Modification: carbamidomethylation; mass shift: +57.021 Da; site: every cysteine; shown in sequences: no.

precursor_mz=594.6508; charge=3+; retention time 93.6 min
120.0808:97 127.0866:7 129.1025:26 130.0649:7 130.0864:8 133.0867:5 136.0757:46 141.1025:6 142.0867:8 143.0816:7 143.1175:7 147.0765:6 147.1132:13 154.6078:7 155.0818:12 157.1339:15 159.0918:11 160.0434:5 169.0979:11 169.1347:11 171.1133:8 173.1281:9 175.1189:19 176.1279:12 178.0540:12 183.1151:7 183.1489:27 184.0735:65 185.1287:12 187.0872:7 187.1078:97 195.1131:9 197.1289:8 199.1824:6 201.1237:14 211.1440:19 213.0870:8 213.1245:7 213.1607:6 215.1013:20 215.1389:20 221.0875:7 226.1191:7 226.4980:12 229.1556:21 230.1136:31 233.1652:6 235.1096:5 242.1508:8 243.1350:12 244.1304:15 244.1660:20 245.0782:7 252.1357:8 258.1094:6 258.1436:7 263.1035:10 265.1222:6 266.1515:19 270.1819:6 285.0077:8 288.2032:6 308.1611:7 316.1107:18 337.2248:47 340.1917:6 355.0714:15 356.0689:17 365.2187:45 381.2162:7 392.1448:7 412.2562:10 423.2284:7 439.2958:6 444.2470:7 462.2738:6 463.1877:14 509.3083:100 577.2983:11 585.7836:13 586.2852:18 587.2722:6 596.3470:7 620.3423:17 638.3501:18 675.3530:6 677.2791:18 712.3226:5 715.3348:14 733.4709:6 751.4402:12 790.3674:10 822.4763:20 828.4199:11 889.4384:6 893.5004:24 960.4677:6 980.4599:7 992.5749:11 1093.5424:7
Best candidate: DVFDEAIVAALEPPAPK 99%
PTMs: none | Chemical formula: C82H128N18O26 | Calculated mass: 1780.9247 Da
Annotated peaks: 120.0808 imm F, 129.1025 y(1)-H2O+, 130.0864 y(1)-NH3+, 147.1132 y(1)+, 187.1078 a(2)+, 215.1013 b(2)+, 242.1508 int(VAA), 244.1660 y(2)+, 266.1515 int(PPA), 392.1448 int(FDE), 412.2562 y(4)+, 509.3083 y(5)+, 620.3423 y(6)-H2O+, 638.3501 y(6)+, 677.2791 b(6)+, 751.4402 y(7)+, 790.3674 b(7)+, 822.4763 y(8)+, 889.4384 b(8)+, 893.5004 y(9)+, 960.4677 b(9)+, 992.5749 y(10)+

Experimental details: Material from Sporothrix sp. was analysed. The proteins were cleaved with trypsin. MS/MS on Orbitrap Exploris 480, fragmentation by HCD.